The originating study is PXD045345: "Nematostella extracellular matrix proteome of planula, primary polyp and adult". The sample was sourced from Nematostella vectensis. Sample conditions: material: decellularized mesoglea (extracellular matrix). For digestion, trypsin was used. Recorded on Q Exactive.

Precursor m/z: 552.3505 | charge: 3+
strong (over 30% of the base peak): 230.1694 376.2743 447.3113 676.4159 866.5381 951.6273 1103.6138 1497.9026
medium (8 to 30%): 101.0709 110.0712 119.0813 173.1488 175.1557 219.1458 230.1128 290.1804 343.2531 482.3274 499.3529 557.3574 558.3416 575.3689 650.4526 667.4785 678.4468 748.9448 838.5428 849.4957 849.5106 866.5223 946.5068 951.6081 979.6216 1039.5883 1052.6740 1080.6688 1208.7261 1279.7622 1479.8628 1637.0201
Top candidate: [TMT6plex]-IRPVNGITQAK[TMT6plex]
Estimated probability: 99%
Modified residues: a TMT 6/10/11-plex tag on the N-terminus and a TMT 6/10/11-plex tag on K11 | Formula: C68[13C]8H133N19[15N]2O19 | Intensity explained: 56% | Backbone bonds with an ion: 7 of 10 | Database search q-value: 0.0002 | From protein: Ars2/serrate-like protein (NEMVEDRAFT_v1g239938, A7RQB5) | Residues: 783-793 | Species: Nematostella vectensis | Residues whose order the peaks leave open: P3-G6
Annotated peaks: 230.1694 cleaved tag; 447.3113 y2; 376.2743 y1; 676.4159 y4; 866.5381 b6; 951.6273 a7; 575.3689 y3; 1208.7261 b9; 979.6216 b7; 1080.6688 b8; 838.5428 a6; 482.3274 b2-NH3; 558.3416 y3-NH3; 849.5106 b6-NH3; 1052.6740 a8; 499.3529 b2; 101.0709 imm Q; 678.4468 b4-NH3; 557.3574 y3-H2O; 1279.7622 b10; 343.2531 b1